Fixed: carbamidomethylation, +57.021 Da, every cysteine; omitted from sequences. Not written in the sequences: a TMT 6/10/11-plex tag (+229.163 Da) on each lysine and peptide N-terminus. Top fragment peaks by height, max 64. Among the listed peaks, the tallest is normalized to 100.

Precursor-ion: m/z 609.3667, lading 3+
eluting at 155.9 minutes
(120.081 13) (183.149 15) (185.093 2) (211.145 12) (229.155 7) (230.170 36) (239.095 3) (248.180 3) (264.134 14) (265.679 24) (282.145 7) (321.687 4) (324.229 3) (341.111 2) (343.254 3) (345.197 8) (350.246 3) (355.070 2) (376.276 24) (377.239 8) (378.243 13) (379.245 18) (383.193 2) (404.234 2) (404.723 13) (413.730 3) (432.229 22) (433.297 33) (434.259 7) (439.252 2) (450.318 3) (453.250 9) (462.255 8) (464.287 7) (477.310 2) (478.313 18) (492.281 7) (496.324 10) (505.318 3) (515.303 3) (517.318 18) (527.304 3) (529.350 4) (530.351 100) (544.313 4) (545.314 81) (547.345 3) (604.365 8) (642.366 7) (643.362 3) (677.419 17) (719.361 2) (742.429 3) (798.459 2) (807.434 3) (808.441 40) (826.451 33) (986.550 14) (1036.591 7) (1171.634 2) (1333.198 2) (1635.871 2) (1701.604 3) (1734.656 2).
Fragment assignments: {"530.351": "y3", "545.314": "b3", "808.441": "b6-H2O", "230.170": "whole tag", "433.297": "y2", "826.451": "b6", "265.679": "y3(2+)", "376.276": "y1", "432.229": "b2", "517.318": "a3", "677.419": "y4", "183.149": "internal LP-CO", "264.134": "internal PPS-H2O", "120.081": "immonium F", "211.145": "internal LP", "345.197": "b1", "492.281": "internal PPSPL", "1036.591": "b8", "642.366": "b4", "282.145": "internal PPS", "527.304": "b3-H2O", "324.229": "internal PLL", "798.459": "a6", "404.234": "a2", "185.093": "internal PS"}
Likeliest peptide: DSLPPSPLLFPGK (prob. 99%)
Modifications: only the fixed ones
Elemental formula: C81[13C]8H142N16[15N]2O22
Calculated mass: 1825.0755 Da
Intensity explained: 71%
Bond coverage: 10 of 12
Protein: NHL repeat-containing protein 2 (NHLRC2, Q8NBF2)
Order not fixed by the main ion series: P5-S6, P7-L8

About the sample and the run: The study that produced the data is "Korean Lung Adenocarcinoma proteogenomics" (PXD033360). The sample under study is from Homo sapiens. Conditions of this sample: material: lung tissue; clinical group: never-smoker lung adenocarcinoma without EGFR or ALK alteration; extract: tryptic peptides, high-pH reversed-phase fraction, global proteome; fraction: 12. Protease used: trypsin. Recorded with HCD fragmentation (instrument: Q Exactive).